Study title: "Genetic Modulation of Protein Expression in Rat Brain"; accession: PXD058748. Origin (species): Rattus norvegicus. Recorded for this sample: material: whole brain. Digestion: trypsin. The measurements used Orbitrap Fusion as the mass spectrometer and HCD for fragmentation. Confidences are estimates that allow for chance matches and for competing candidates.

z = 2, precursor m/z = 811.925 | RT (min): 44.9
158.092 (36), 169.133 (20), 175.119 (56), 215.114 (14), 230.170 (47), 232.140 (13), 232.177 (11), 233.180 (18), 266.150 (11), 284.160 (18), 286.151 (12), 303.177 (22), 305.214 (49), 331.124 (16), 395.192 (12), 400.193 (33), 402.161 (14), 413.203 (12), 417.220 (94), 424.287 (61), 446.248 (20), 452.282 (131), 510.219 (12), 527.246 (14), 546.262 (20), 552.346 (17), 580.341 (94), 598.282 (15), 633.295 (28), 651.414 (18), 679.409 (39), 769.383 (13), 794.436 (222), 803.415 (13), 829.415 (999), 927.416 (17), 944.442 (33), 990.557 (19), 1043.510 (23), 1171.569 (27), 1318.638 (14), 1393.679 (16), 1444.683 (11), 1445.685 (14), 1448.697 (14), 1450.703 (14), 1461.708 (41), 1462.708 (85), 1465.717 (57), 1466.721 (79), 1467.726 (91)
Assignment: (+304.21)-FQVDPVSENAGR
Probability: 0.99
Competing matches: -
Matched intensity: 79%; Backbone bonds with an ion: 10 of 11; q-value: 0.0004; Protein: Solute carrier family 12 member 2 (Slc12a2, E9PTX9); Species: Rattus norvegicus
Ion assignments: y1 175.119, y2 232.140, y3 303.177, y4 417.220, y5 546.262, y6 633.295, y8 829.415, y9 944.442, y10 1043.510, y11 1171.569, b1 452.282, b2 580.341, b3 679.409, b4 794.436, b6 990.557, y1-NH3 158.092, y2-NH3 215.114, y3-NH3 286.151, y4-NH3 400.193, y9-NH3 927.416, a1 424.287, a2 552.346, a3 651.414, prec-NH3++ 803.415, int(PVS-H2O) 266.150, int(PVS) 284.160, int(SEN) 331.124, int(SENA) 402.161, int(PVSE) 413.203, int(PVSEN) 527.246, int(PVSENA) 598.282, whole tag 305.214